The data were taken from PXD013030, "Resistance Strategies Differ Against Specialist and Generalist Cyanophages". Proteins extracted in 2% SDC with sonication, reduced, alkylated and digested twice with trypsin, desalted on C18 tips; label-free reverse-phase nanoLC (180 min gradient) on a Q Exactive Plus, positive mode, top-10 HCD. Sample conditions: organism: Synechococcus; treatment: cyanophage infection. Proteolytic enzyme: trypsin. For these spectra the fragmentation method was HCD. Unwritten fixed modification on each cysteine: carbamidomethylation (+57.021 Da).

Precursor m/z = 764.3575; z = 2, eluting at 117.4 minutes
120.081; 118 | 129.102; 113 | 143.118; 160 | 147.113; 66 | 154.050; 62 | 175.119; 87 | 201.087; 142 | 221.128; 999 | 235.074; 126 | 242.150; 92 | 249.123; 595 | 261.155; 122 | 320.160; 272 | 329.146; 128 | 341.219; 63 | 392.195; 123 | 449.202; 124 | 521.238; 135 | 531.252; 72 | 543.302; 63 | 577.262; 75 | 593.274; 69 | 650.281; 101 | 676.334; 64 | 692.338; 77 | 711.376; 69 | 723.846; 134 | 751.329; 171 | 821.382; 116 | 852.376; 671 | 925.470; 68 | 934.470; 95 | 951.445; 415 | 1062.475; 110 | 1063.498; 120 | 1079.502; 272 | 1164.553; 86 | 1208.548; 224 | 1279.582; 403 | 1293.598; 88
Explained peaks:
Imm-F: 120.08
y1-H2O: 129.10
y1: 147.11
AE internal: 201.09
a2: 221.13
b2: 249.12
y2: 261.16
b3: 320.16
AEQ internal: 329.15
y3: 392.20
b4: 449.20
y4: 521.24
y9-H2O(2+): 531.25
b5: 577.26
y5: 650.28
b6: 676.33
y6: 751.33
y7: 852.38
y8: 951.45
y9-NH3: 1062.48
y9: 1079.50
y10: 1208.55
y11: 1279.58
Sequences that fit:
  TFAEQVTTEEMNK | 99%
Monoisotopic mass: 1526.6923 Da | Share of listed intensity explained: 78% | Measured neutral mass: 1526.700 Da
Further peaks fit a co-eluting peptide: SM[+15.9949]ETELEVTEGMR, charge 2, m/z 764.34; its peaks: y1 175.12, b2 235.07, y5 593.27, y6 692.34, y7 821.38, y8 934.47, y10 1164.55, y11 1293.60